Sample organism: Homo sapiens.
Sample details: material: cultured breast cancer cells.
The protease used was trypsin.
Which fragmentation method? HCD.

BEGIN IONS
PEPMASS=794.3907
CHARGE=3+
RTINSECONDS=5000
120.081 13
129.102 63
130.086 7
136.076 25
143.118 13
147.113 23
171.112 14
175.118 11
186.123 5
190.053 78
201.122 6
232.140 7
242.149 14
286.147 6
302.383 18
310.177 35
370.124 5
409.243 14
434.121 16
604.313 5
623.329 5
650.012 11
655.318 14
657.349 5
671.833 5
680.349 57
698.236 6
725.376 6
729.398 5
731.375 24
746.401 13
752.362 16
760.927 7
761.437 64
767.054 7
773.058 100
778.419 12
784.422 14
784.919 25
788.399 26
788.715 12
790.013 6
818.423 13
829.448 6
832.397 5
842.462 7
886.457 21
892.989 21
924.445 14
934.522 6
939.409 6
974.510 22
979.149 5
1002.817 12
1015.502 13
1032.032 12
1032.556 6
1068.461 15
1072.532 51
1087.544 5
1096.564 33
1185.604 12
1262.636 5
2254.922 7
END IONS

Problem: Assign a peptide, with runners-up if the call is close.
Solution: (+42.01)-M(+15.99)EDYTKIEKIGEGTYGVVYK
Confidence: very high, 99%

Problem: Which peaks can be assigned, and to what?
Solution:
m/z 147.11: y1
m/z 310.18: y2
m/z 409.24: y3
m/z 829.45: y7
m/z 886.46: y8
m/z 1015.50: y9
m/z 1072.53: y10
m/z 1185.60: y11
m/z 657.35: y12(2+)
m/z 778.42: y14(2+)
m/z 842.46: y15(2+)
m/z 892.99: y16(2+)
m/z 974.51: y17(2+)
m/z 650.01: y17(3+)
m/z 1032.03: y18(2+)
m/z 1096.56: y19(2+)
m/z 731.38: y19(3+)
m/z 190.05: b1
m/z 434.12: b3
m/z 698.24: b5
m/z 939.41: b7
m/z 1068.46: b8
m/z 655.32: b10(2+)
m/z 129.10: y1-18
m/z 130.09: y1-17
m/z 1087.54: y19-18(2+)
m/z 370.12: b3-64
m/z 773.06: precursor-64(3+)
m/z 788.40: precursor-18(3+)
m/z 788.72: precursor-17(3+)
m/z 143.12: internal-IG-28
m/z 171.11: internal-IG
m/z 136.08: Imm-Y